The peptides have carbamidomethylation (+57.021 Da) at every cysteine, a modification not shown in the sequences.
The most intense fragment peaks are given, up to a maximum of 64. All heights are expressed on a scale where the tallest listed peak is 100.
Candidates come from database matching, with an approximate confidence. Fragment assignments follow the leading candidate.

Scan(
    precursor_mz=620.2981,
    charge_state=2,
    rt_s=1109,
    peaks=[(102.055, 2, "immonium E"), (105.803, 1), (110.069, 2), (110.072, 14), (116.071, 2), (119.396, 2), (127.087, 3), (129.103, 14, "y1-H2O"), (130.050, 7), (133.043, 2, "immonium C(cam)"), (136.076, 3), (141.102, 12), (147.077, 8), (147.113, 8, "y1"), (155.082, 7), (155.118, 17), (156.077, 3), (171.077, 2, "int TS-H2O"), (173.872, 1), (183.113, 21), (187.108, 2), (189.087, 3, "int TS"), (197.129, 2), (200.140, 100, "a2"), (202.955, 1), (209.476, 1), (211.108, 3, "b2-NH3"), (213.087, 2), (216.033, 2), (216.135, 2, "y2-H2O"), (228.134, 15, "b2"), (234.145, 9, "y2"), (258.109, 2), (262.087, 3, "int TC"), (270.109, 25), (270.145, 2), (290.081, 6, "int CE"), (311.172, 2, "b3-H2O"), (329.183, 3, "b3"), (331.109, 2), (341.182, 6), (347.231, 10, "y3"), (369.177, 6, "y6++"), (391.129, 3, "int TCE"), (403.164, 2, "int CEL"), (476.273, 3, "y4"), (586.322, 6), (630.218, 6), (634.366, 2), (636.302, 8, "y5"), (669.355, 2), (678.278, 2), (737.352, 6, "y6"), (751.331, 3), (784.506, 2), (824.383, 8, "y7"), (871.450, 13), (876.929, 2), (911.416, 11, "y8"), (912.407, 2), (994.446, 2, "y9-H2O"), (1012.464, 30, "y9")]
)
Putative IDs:
* NITSSTCELSK | very high, 99%
Molecular formula: C49H86N14O21S
Intensity explained: 59%
Bonds covered: 9 of 10
Protein match: C-C chemokine receptor type 7 (CCR7, P32248)
Protein positions: 292-302
Organism: Homo sapiens
Measured neutral mass: 1238.582 Da

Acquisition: The sample material stems from Homo sapiens. Sample conditions: strain: EBV-transformed B-lymphoblastoid cell line; material: cells; medium: RPMI with 10% fetal calf serum; extract: HLA-DQ bound peptides, anti-DQ affinity purification and acid elution; method: nano-LC C18, Q Exactive data-dependent acquisition, positive mode. The fragmentation method was HCD.